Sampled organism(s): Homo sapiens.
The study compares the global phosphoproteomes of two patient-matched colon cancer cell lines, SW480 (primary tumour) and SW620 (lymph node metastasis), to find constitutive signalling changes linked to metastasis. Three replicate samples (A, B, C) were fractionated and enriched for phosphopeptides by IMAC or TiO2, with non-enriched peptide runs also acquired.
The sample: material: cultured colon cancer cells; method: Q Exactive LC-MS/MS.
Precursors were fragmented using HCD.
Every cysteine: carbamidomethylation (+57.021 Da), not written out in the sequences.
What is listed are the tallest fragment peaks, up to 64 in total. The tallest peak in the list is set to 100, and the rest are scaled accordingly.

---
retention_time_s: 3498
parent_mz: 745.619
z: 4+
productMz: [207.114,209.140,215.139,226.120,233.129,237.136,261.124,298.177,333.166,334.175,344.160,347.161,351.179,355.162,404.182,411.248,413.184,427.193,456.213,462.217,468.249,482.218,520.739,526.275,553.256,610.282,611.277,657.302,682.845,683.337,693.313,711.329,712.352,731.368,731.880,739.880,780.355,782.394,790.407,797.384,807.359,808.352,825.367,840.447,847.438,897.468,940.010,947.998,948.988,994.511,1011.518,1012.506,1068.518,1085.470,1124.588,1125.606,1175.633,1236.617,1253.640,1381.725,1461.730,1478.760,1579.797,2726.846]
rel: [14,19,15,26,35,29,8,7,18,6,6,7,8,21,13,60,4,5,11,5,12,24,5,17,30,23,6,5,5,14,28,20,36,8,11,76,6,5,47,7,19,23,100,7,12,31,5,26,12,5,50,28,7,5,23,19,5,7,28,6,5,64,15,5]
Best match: HVNMAGTNPYTTITPQEINGKWDHVR, 0.99
Molecular formula: C130H199N39O40S
Calculated mass: 2978.4457 Da
Matched intensity: 83%
Backbone bonds with an ion: 18 of 25
Protein's organism: Homo sapiens
Residues whose order the peaks leave open: H1-V2, P9-Y10, T11-I13, P15-Q16, H24-R26
Explained peaks:
* 825.37 = b8+
* 739.88 = y12++
* 1478.76 = y12+
* 411.25 = y3+
* 1011.52 = y8+
* 790.41 = y13++
* 712.35 = y5+
* 233.13 = internal PY-CO
* 897.47 = y7+
* 553.26 = b5+
* 237.14 = b2+
* 693.31 = b7-H2O+
* 1253.64 = y10+
* 948.00 = y16++
* 226.12 = internal PQ
* 482.22 = b4+
* 808.35 = b8-NH3+
* 610.28 = b6+
* 1124.59 = y9+
* 355.16 = internal PQE
* 711.33 = b7+
* 209.14 = a2+
* 807.36 = b8-H2O+
* 333.17 = b3-H2O+
* 526.28 = y4+
* 215.14 = internal TI
* 1579.80 = y13+
* 404.18 = b8-H2O++
* 468.25 = internal PQEI
* 456.21 = internal TPQE
* 351.18 = b3+
* 731.37 = y12-NH3++
* 261.12 = internal PY
* 1236.62 = y10-NH3+
* 347.16 = b7-H2O++
* 840.45 = y6+
* 344.16 = internal AGTN
* 682.85 = y11-NH3++
* 1461.73 = y12-NH3+
* 1085.47 = b10+
* 413.18 = b8++